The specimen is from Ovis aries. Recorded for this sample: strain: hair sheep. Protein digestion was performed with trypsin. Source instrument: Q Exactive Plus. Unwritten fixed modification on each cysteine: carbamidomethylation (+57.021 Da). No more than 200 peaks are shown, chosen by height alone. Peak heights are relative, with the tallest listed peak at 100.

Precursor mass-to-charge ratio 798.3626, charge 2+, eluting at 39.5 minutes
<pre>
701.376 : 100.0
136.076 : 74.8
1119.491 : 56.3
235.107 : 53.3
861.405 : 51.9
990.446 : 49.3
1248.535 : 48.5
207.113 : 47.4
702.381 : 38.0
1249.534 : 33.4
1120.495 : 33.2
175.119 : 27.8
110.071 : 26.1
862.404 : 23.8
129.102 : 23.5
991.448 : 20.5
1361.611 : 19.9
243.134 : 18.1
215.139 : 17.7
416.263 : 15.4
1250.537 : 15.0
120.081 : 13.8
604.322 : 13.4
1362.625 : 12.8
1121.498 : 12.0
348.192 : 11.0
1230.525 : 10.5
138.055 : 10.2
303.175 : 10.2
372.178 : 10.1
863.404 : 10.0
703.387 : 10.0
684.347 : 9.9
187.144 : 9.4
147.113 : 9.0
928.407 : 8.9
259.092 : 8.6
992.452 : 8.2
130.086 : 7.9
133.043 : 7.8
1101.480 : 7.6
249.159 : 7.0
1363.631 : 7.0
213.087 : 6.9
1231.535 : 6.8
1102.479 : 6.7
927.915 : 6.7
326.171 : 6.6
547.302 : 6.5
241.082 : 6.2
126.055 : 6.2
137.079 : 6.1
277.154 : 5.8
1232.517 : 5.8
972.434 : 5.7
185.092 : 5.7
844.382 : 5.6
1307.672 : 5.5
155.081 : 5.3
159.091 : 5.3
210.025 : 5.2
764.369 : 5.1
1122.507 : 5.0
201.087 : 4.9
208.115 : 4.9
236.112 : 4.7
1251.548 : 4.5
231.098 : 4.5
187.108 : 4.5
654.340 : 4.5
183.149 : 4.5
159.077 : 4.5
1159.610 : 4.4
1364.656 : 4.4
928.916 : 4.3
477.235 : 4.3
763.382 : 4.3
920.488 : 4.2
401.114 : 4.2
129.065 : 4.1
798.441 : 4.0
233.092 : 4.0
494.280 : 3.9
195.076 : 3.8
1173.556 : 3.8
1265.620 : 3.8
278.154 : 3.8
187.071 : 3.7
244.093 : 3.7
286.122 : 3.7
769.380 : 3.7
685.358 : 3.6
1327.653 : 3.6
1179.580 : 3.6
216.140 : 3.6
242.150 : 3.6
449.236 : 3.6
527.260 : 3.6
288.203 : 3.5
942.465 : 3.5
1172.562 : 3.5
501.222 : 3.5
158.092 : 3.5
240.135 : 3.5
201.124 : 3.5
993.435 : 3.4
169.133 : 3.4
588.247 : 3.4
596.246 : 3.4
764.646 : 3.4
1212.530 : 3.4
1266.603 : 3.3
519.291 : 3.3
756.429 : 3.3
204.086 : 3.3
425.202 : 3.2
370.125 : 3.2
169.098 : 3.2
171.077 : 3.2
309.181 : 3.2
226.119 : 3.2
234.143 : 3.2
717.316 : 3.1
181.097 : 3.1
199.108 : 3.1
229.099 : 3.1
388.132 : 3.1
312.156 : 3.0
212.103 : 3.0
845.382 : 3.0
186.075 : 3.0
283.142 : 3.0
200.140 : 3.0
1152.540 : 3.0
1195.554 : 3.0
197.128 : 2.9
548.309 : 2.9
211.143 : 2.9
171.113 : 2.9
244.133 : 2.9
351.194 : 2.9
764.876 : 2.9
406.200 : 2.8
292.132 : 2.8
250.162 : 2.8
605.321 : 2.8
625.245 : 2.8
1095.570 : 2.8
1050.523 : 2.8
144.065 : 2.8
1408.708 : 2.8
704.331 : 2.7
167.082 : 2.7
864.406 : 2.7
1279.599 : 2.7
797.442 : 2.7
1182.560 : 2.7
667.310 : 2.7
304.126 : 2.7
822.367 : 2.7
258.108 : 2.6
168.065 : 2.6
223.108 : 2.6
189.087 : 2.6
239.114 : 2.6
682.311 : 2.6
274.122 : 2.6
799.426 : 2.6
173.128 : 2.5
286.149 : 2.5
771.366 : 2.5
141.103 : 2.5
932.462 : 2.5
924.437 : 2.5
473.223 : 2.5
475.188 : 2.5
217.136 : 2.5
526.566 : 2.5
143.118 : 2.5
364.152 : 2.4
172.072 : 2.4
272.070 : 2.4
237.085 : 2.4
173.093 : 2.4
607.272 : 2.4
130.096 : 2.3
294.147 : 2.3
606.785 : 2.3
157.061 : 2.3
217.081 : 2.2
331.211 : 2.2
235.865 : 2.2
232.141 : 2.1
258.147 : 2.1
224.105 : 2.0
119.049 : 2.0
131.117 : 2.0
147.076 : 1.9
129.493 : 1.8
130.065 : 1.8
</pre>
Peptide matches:
1) AYLEEECPGMLQR | secure
Chemical formula: C67H106N18O23S2; Calculated monoisotopic mass: 1594.7120 Da; Precursor mass error: -0.8 ppm; Bond coverage: 11 of 12; Residues whose order the peaks leave open: A1-Y2
Fragment assignments:
imm. C(cam)	133.043
imm. Y	136.076
imm. Y M+1	137.079
internal PG	155.081
y1-NH3	158.092
y1	175.119
a2	207.113
a2 M+1	208.115
internal LE-CO	215.139
internal LE-CO M+1	216.140
internal EE-CO	231.098
b2	235.107
b2 M+1	236.112
internal EE-H2O	241.082
internal LQ	242.150
internal LE	243.134
internal YL-CO	249.159
internal YL-CO M+1	250.162
internal EE	259.092
internal YL	277.154
internal PGM	286.122
y2-NH3	286.149
y2	303.175
b3	348.192
y6 2+	351.194
internal EEE-H2O	370.125
internal LEE	372.178
internal EEE	388.132
y3	416.263
a4	449.236
b4	477.235
internal LEEE	501.222
internal PGMLQ	527.260
y4	547.302
y4 M+1	548.309
y5	604.322
y5 M+1	605.321
y6-NH3	684.347
y6	701.376
y6 M+1	702.381
y6 M+2	703.387
y7-NH3	844.382
y7-NH3 M+1	845.382
y7	861.405
y7 M+1	862.404
y7 M+2	863.404
y7 M+3	864.406
y8-H2O	972.434
y8	990.446
y8 M+1	991.448
y8 M+2	992.452
y9-H2O	1101.480
y9-H2O M+1	1102.479
y9	1119.491
y9 M+1	1120.495
y9 M+2	1121.498
y9 M+3	1122.507
y10-H2O	1230.525
y10-H2O M+1	1231.535
y10	1248.535
y10 M+1	1249.534
y10 M+2	1250.537
y10 M+3	1251.548
y11	1361.611
y11 M+1	1362.625
y11 M+2	1363.631